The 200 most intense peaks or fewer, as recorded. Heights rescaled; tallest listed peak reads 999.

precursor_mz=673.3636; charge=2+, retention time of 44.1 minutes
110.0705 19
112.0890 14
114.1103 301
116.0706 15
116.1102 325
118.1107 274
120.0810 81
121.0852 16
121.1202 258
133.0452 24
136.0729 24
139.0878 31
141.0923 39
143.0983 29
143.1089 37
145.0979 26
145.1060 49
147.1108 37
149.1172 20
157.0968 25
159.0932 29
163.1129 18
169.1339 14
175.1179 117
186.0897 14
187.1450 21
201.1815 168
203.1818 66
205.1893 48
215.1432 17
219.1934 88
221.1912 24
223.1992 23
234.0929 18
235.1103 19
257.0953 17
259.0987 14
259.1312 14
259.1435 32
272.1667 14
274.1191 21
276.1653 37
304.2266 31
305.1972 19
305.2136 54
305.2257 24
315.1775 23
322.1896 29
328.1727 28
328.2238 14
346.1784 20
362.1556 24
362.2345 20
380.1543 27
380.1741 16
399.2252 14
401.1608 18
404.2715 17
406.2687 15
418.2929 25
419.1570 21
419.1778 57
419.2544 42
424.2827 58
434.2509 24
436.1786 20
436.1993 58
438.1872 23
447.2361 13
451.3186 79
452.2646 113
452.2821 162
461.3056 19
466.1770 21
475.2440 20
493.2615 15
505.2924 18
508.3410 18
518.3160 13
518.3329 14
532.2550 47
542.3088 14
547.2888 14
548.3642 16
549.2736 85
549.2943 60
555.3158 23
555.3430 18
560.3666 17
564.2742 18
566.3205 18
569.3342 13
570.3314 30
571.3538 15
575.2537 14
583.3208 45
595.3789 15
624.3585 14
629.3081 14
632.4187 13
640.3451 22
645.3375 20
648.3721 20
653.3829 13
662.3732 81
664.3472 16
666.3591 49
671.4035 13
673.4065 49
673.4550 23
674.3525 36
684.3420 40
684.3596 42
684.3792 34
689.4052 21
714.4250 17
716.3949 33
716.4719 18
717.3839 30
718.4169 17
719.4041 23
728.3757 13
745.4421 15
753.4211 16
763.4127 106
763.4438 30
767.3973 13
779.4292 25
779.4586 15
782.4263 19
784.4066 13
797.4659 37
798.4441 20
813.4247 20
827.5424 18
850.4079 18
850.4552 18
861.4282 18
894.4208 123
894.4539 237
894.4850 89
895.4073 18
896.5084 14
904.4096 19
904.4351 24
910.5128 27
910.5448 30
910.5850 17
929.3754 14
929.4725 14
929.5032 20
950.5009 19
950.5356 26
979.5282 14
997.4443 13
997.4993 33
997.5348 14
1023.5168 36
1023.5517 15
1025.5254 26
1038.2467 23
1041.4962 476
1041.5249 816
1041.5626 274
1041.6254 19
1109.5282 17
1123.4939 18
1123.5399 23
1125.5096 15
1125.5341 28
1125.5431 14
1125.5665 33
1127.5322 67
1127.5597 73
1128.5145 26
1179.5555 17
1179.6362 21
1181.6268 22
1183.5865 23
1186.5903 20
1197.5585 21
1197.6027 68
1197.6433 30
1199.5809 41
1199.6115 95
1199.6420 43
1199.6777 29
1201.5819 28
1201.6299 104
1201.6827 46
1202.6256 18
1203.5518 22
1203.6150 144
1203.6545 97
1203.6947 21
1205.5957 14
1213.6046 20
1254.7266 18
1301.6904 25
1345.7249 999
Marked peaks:
175.1179  y1 +R
276.1653  y2 +T
436.1993  y3 +C[+57.0215]
549.2736  y4 +L
662.3732  y5 +I
763.4127  y6 +T
894.4539  y7 +M
452.2821  b1 +[+304.2054]-F
583.3208  b2 +M
684.3596  b3 +T
797.4659  b4 +I
910.5448  b5 +L
259.1435  y2-NH3
419.1778  y3-NH3
532.2550  y4-NH3
645.3375  y5-NH3
666.3591  b3-H2O
779.4292  b4-H2O
424.2827  a1
555.3158  a2
1345.7249  precursor
305.2136  cleaved tag
114.1103  tag reporter
116.1102  tag reporter
118.1107  tag reporter
121.1202  tag reporter
Likeliest peptide: [+304.2054]-FMTILC[+57.0215]TR (99%)
Modifications: an iTRAQ 8-plex tag on the N-terminus and carbamidomethylation on C6
Formula: C52[13C]7H100N15[15N]O15S2
Calculated monoisotopic mass: 1344.7201 Da
Error: -5.5 ppm
Explained intensity: 36%
Protein match: Annexin (ANXA6, A0ABI7Y8N5)
Stretches of unproven order: none

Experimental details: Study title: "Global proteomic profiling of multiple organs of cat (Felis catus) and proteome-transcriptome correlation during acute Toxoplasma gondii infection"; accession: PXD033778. The specimen is from Felis catus. Sample conditions: time: 7 days post-infection. The digest was prepared with trypsin. Instrument of acquisition: TripleTOF 5600.